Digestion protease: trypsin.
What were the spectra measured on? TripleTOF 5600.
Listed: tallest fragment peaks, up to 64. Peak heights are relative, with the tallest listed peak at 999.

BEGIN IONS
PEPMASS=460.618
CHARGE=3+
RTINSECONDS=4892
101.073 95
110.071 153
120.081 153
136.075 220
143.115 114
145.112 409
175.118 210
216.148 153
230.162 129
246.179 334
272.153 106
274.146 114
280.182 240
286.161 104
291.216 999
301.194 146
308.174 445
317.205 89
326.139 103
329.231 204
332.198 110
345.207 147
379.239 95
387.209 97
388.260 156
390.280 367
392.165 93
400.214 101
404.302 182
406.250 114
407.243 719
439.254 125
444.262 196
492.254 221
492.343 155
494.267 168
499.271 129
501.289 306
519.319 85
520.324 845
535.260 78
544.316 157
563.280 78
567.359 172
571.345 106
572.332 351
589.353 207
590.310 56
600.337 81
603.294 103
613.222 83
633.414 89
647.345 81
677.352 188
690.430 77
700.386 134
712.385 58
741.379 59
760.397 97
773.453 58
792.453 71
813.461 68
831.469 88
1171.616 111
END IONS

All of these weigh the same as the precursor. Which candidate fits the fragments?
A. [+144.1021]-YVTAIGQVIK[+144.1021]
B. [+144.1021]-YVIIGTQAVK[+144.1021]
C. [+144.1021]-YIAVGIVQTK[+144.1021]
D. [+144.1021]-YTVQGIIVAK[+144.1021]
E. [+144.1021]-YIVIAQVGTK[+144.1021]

Which one? B, [+144.1021]-YVIIGTQAVK[+144.1021]. Series b and y, matched ions: 4 for A, 7 for B, 3 for C, 2 for D and 4 for E.

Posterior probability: 0.99
Matched peaks: immonium Y 136.08 | a1 280.18 | y1 291.22 | b1 308.17 | a2 379.24 | y2 390.28 | b2 407.24 | b3 520.32 | b4 633.41 | b5 690.43 | b6-H2O 773.45